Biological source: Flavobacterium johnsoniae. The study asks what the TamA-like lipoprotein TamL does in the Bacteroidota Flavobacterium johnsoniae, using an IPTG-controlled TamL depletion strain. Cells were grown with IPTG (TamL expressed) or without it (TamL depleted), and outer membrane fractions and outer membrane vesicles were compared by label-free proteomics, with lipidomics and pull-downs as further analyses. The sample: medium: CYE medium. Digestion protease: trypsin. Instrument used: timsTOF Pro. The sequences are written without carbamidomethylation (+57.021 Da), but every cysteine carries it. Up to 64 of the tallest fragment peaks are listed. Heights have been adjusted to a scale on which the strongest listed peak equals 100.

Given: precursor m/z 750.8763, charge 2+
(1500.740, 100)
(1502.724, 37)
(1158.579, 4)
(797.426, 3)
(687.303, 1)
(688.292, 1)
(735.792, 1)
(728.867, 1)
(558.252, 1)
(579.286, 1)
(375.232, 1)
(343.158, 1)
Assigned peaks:
375.232  y3 +TVR
1158.579  y10
343.158  b3 +LND
558.252  b5 +NT
687.303  b6 +E
797.426  y7-NH3
1500.740  prec
Sequence: LNDNTEPGRETVR 90%
Modified residues: none; Molecular formula: C60H101N21O24; Explained intensity: 72%; Bonds covered: 4 of 12; Protein: Asparagine--tRNA ligase (asnS, A0A1M5TF72); Organism: Flavobacterium johnsoniae; Neutral mass: 1499.738 Da; Order taken from the database: L1-D3, N4-T5, P7-E10, T11-R13